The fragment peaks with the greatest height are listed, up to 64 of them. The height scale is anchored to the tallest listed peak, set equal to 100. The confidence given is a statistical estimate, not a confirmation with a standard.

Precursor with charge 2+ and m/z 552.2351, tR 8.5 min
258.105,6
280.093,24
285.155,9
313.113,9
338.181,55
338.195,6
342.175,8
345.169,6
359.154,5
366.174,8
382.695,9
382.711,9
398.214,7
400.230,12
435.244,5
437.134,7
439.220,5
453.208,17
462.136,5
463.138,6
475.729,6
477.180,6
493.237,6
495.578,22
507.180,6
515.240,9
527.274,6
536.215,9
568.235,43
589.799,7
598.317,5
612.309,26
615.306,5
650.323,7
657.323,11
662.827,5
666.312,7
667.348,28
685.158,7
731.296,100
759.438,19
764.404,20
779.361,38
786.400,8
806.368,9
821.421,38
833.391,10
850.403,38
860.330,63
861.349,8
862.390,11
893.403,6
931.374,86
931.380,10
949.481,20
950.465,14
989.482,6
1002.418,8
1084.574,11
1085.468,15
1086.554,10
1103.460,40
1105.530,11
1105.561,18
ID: TAAEYDN(+0.98)YR
P(correct): 99%
Mods: deamidation on N7
Formula: C47H66N12O19
Explained intensity: 32%
Cleavages seen: 7 of 8
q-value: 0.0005
Matched peaks: 338.18 is y2, 453.21 is y3, 568.24 is y4, 731.30 is y5, 860.33 is y6, 931.38 is y7, 1002.42 is y8, 1103.46 is precursor

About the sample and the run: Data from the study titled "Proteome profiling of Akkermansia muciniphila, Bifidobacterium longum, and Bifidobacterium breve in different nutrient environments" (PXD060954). Source organism: Akkermansia muciniphila ATCC BAA-835. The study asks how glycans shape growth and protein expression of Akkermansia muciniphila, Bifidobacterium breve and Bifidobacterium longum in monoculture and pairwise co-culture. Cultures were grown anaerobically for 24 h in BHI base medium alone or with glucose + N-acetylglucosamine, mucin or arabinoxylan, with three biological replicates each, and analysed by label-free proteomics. The proteins had been digested by trypsin. The spectra were recorded on timsTOF Pro.